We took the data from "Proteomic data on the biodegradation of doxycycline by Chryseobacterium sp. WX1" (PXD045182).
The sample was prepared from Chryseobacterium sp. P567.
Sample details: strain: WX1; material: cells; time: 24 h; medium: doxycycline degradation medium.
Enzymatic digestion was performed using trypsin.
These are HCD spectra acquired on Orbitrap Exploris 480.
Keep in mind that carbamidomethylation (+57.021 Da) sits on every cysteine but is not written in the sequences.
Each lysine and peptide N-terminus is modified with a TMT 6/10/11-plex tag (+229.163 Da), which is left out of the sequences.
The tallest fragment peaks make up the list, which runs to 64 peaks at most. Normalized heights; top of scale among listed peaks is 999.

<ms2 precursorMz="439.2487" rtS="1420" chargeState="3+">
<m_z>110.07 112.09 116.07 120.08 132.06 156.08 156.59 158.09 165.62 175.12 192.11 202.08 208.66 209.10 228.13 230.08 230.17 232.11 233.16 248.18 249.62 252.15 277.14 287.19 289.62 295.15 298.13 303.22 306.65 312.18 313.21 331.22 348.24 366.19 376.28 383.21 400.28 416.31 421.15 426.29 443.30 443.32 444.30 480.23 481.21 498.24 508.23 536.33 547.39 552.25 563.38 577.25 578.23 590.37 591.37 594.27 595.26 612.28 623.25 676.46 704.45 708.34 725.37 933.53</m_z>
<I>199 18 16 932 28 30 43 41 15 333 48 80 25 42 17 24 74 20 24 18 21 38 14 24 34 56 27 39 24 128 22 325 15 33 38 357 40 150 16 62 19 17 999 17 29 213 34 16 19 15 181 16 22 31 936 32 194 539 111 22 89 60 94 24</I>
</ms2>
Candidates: {"TIFINDAHR": "99%"}
Formula: C56[13C]4H95N16[15N]O16
Calculated mass: 1314.7247 Da
Error: -0.3 ppm
Share of listed intensity explained: 89%
Source protein: Transcription-repair-coupling factor (mfd, A0A0N0ZVV7)
Location: 840-848
Precursor neutral mass: 1314.724 Da
Cleavage: one end was not made by the enzyme
Order not shown by the fragments: none
Peaks accounted for: b2 444.30; b3 591.37; immonium F 120.08; y5 612.28; y3 383.21; y1 175.12; b1 331.22; y4 498.24; immonium H 110.07; y5-NH3 595.26; a3 563.38; a2 416.31; y2 312.18; y6 725.37; b4 704.45; intact tag 230.17; b2-H2O 426.29; y6-NH3 708.34; y2-NH3 295.15; y3++ 192.11; y2++ 156.59; internal AH 209.10; y1-NH3 158.09; a1 303.22; y3-NH3 366.19; y5-H2O 594.27; y4-NH3 481.21; y5-NH3++ 298.13; internal ND 230.08; y5++ 306.65; b6 933.53; a4 676.46; y4++ 249.62; immonium R-NH3 112.09; y4-H2O 480.23; internal IN 228.13